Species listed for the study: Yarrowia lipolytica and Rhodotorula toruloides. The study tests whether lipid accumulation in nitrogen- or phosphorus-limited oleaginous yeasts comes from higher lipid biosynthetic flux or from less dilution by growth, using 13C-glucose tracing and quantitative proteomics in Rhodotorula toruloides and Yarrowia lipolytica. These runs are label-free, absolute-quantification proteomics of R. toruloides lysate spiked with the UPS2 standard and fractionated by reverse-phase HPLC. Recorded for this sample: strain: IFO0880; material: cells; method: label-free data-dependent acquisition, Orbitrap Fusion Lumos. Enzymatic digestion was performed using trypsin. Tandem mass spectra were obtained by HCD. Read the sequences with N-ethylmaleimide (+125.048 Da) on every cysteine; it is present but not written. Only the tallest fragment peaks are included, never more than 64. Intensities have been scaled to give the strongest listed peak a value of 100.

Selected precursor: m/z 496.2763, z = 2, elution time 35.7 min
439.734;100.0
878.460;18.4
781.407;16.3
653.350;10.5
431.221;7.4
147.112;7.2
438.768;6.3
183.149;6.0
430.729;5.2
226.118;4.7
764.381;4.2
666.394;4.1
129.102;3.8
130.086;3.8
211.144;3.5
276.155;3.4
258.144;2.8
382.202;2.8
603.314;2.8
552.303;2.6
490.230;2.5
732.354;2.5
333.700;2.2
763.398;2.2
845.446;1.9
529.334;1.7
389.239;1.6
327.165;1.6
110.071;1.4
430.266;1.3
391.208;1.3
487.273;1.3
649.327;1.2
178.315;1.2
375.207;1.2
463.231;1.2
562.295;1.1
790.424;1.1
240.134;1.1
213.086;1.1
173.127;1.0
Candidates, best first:
* LPQTYIEK (prob. 0.99)
Matched intensity: 89% | Precursor neutral mass: 990.538 Da | Stretches of unproven order: none
Identified fragments: 147.112 = y1; 276.155 = y2; 389.239 = y3; 552.303 = y4; 653.350 = y5; 781.407 = y6; 391.208 = y6^2; 878.460 = y7; 439.734 = y7^2; 211.144 = b2; 603.314 = b5; 845.446 = b7; 129.102 = y1-18; 130.086 = y1-17; 258.144 = y2-18; 763.398 = y6-18; 764.381 = y6-17; 382.202 = y6-18^2; 430.729 = y7-18^2; 431.221 = y7-17^2; 183.149 = a2; 487.273 = prec-18^2; 226.118 = int PQ; 327.165 = int PQT; 490.230 = int PQTY; 732.354 = int PQTYIE
Likely interfering peptide: DPLHVSPVK, charge 2, m/z 496.28; its peaks: 213.086 = b2; 430.266 = y4; 463.231 = b4; 529.334 = y5; 562.295 = b5; 649.327 = b6; 666.394 = y6